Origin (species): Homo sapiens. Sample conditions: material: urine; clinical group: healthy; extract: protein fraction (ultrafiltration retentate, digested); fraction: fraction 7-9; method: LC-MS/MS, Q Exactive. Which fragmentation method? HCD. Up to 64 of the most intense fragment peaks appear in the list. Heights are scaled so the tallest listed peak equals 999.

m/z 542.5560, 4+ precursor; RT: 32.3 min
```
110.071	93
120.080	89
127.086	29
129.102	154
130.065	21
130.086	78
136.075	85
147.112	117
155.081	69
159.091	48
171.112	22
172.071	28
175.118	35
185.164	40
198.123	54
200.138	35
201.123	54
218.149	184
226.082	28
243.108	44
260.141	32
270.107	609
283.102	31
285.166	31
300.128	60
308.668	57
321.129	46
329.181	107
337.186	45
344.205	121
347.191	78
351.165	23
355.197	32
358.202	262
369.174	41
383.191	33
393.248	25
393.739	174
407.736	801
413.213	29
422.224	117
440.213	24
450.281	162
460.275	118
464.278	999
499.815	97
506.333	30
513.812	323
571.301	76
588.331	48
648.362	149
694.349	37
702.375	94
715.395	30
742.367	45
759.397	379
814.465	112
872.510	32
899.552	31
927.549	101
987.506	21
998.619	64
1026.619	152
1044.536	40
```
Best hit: AGRHPPVVLVPGDLGNQLEAK
Assignment confidence: very strong, 99%
PTMs: none; Elemental formula: C96H159N29O28; Matched intensity: 82%; Cleavages seen: 18 of 20; Source protein: Lysosomal phospholipase A and acyltransferase (PLA2G15, Q8NCC3); Location: 34-54; Species: Homo sapiens; Observed mass: 2166.195 Da; Order not shown by the fragments: A1-R3
Ions assigned: immonium H at 110.07; internal PG-CO at 127.09; y(1)-H2O at 129.10; y(1)-NH3 at 130.09; y(1) at 147.11; internal PG at 155.08; internal LG at 171.11; internal GN at 172.07; y(2)-H2O at 200.14; y(2)-NH3 at 201.12; y(2) at 218.15; internal NQ at 243.11; b(5)++ at 260.14; internal PGD at 270.11; b(3) at 285.17; internal GNQ at 300.13; b(6)++ at 308.67; y(3)-H2O at 329.18; y(3) at 347.19; b(7)++ at 358.20; internal VPGD at 369.17; internal PGDL at 383.19; internal PPVV at 393.25; b(8)++ at 407.74; internal LGNQ at 413.21; b(4) at 422.22; internal PGDLG at 440.21; y(4) at 460.28; b(9)++ at 464.28; internal PPVVL at 506.33; b(10)++ at 513.81; y(5) at 588.33; b(13)++ at 648.36; y(6) at 702.38; b(7) at 715.40; y(7)-NH3 at 742.37; y(7) at 759.40; b(8) at 814.47; a(9) at 899.55; b(9) at 927.55; y(9) at 987.51; a(10) at 998.62; b(10) at 1026.62; y(10) at 1044.54